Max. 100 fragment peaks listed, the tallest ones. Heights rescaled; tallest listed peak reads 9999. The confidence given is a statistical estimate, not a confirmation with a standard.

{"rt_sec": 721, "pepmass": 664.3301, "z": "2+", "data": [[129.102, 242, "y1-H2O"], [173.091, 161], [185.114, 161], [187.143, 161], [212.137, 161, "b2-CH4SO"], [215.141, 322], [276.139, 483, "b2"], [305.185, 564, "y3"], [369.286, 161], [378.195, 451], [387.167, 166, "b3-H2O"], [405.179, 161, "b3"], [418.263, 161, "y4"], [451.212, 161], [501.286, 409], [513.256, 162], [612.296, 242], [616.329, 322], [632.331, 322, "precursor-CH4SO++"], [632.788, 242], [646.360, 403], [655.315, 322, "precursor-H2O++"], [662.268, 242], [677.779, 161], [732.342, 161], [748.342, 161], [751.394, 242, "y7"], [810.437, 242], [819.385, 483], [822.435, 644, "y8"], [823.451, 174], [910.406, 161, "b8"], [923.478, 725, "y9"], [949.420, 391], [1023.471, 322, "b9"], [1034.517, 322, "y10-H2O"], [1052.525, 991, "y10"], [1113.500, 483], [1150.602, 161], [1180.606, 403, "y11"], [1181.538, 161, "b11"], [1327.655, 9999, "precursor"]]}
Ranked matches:
- M(+15.99)KETAEGFLGTK, 99%
Formula: C57H94N14O20S
Intensity explained: 73%
Bonds covered: 8 of 11
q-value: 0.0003
Stretches of unproven order: E6-F8, G10-T11

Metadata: Experimental condition: organism: Schwanniomyces etchellsii; strain: CECT 11406; material: yeast cells. Proteins were subjected to digestion with trypsin. Mass spectrometer: TripleTOF 6600+.